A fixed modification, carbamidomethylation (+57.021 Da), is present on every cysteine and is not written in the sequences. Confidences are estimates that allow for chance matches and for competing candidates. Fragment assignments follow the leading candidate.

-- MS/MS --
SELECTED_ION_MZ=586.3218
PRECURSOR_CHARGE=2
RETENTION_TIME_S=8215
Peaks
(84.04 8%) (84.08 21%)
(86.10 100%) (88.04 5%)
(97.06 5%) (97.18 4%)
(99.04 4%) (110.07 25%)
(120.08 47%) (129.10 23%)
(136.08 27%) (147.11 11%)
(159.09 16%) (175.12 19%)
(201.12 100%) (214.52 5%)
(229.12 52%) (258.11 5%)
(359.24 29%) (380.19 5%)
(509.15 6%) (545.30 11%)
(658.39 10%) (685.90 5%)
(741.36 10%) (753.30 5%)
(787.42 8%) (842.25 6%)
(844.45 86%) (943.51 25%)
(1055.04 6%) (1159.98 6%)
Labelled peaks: {"175.12": "y1", "359.24": "y3", "545.30": "y5", "658.39": "y6", "787.42": "y7", "844.45": "y8", "943.51": "y9", "229.12": "b2", "88.04": "a1", "201.12": "a2", "258.11": "ADA internal", "84.04": "imm(E-H2O)", "86.10": "imm(L/I)"}
Peptide: DLVGELADAIR (confidence 99%)
Share of listed intensity explained: 66%
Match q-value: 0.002

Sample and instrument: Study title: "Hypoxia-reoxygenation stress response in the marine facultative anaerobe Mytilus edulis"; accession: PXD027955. The sample material stems from Mytilus edulis. Recorded for this sample: material: digestive gland mitochondria; extract: phosphoprotein enrichment; treatment: hypoxia-reoxygenation (10 min anoxia, 15 min reoxygenation). The proteins were cleaved with trypsin. Instrument of acquisition: Q Exactive.